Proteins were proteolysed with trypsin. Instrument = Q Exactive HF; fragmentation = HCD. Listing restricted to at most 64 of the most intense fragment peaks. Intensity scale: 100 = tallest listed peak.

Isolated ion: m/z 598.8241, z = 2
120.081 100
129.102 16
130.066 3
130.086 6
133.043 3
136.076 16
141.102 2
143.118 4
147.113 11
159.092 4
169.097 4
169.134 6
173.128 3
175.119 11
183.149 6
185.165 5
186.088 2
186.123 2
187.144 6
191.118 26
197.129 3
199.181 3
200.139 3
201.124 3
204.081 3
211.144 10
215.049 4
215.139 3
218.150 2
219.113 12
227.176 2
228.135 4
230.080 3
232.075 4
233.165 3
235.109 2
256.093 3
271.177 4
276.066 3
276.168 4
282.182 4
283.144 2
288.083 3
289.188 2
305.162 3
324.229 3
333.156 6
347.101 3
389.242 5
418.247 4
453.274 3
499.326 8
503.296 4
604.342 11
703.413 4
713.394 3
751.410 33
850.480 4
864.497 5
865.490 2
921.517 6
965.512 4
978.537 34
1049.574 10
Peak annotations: 120.081 Imm-F, 978.537 y(9), 751.410 y(6), 191.118 a(2), 219.113 b(2), 604.342 y(5), 175.119 y(1), 1049.574 y(10), 187.144 internal IT-CO, 921.517 y(8), 333.156 b(4), 864.497 y(7), 503.296 y(4), 228.135 internal NI, 276.168 y(2), 200.139 internal NI-CO, 305.162 a(4), 215.139 internal IT, 197.129 internal IT-H2O, 186.088 internal AGG
Suggested sequence: FAGGIFTNITR
Confidence in the match: moderate, 75%
Also possible: FAGGIFTNLTR - very low, 20%
The sequence fits with Ile and with Leu.